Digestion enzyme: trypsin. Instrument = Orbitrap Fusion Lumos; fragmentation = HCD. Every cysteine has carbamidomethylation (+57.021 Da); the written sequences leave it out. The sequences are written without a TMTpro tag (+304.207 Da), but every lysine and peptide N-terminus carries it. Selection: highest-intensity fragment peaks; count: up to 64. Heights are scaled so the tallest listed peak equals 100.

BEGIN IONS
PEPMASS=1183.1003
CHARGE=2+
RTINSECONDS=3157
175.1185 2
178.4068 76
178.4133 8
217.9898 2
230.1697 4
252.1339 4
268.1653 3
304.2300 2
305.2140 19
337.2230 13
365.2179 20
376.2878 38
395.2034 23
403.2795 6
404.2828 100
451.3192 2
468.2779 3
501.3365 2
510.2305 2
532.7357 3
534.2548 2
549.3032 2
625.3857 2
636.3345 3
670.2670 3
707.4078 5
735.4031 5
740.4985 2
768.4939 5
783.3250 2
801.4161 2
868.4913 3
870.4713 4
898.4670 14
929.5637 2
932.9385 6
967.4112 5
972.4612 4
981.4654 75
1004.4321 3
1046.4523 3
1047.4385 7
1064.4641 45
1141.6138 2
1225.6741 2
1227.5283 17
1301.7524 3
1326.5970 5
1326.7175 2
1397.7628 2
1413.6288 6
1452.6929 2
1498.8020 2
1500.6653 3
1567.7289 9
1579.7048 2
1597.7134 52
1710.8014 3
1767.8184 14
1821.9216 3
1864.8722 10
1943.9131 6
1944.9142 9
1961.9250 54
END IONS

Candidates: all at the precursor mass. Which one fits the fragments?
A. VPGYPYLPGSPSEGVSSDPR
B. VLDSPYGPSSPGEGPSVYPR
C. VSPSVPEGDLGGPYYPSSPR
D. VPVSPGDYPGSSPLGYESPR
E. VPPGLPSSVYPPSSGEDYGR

E, peptide VPPGLPSSVYPPSSGEDYGR. Matching the b and y ions to the spectrum gives 7 for A, 4 for B, 4 for C, 7 for D and 22 for E.

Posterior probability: 0.99
Fragment matches:
404.2828	b1+
981.4654	y19++
1961.9250	y19+
1597.7134	y15+
1064.4641	y10+
376.2878	a1+
395.2034	y3+
365.2179	int PPGL
305.2140	whole tag
1227.5283	y11+
1767.8184	y17+
1864.8722	y18+
1944.9142	y19-NH3+
1047.4385	y10-NH3+
1413.6288	y13+
932.9385	y18++
1943.9131	y19-H2O+
768.4939	b5+
1326.5970	y12+
967.4112	y9+
252.1339	int PPG
972.4612	y19-H2O++
1710.8014	y16+
1500.6653	y14+
268.1653	int PGL
1046.4523	y10-H2O+
1301.7524	b10+
532.7357	y10++
549.3032	int PPGLPS
175.1185	y1+
1579.7048	y15-H2O+
510.2305	y4+
783.3250	y7+
534.2548	int PSSVY
740.4985	a5+
501.3365	b2+